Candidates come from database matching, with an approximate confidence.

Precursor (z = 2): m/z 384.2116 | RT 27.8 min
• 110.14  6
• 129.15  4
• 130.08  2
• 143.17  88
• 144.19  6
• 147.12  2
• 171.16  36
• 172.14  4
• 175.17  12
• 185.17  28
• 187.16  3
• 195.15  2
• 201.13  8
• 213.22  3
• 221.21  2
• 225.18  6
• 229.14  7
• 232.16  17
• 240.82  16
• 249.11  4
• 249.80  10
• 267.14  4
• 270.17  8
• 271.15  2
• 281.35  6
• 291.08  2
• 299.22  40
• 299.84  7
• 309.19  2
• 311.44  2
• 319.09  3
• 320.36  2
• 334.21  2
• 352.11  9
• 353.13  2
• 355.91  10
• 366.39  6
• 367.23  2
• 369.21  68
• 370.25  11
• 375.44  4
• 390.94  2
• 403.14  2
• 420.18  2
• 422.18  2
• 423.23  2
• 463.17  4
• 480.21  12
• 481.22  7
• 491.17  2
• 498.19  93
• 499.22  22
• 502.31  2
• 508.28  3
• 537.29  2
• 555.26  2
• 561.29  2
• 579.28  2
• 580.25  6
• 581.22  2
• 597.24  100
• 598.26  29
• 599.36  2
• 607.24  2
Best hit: GLVEHGR
Assignment confidence: 99%
Next best: none close
Formula: C32H54N12O10
Precursor mass error: +0.1 ppm
Bond coverage: 6 of 6
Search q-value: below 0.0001
Protein: Nuclear receptor corepressor 1 (Ncor1, Q60974)
Explained peaks: imm. H (110.14), a2 (143.17), b2 (171.16), y1 (175.17), y2 (232.16), y4-H2O^2 (240.82), y4^2 (249.80), b3 (270.17), y5^2 (299.22), y3-NH3 (352.11), y3-NH3 13C (353.13), y6^2 (355.91), y3 (369.21), y3 13C (370.25), y4-H2O (480.21), y4 (498.19), y4 13C (499.22), a5 (508.28), y5-H2O (579.28), y5-NH3 (580.25), y5-NH3 13C (581.22), y5 (597.24), y5 13C (598.26)

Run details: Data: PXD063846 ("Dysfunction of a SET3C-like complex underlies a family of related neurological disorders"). Sample species: Mus musculus. Cleavage enzyme: trypsin. Fragmentation technique: HCD. The fragment scans are low resolution (about ±0.5 m/z).